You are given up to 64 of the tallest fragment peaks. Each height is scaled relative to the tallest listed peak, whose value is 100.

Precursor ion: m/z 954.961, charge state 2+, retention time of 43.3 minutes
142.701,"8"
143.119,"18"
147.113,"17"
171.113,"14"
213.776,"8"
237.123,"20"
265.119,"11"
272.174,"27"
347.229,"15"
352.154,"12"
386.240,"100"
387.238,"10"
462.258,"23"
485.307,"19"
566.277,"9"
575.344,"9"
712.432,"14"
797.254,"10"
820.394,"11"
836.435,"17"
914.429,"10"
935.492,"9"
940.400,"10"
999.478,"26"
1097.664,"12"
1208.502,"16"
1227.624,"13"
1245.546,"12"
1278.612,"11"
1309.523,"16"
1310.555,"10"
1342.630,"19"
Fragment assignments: 147.113: y1, 386.240: y4, 485.307: y5, 712.432: y7, 265.119: b2, 352.154: b3, 237.123: a2
Leading candidate: TYSANDC[Carbamidomethyl]NTAVNIVPAAK, very likely, 90%
PTMs: carbamidomethylation on C7
Elemental formula: C80H129N23O29S
Theoretical neutral mass: 1907.9047 Da
Intensity explained: 36%
Backbone bonds with an ion: 6 of 17
Order not fixed by the main ion series: T1-Y2, A4-V11, N12-I13, P15-A17

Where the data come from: Species listed for the study: Lathyrus oleraceus and Aspergillus oryzae RIB40. Sample details: material: aqueous extract of colonized pea; time: 7 days; medium: whole yellow pea (solid-state fermentation). Protein digestion was performed with trypsin. MS used: Orbitrap Exploris 480.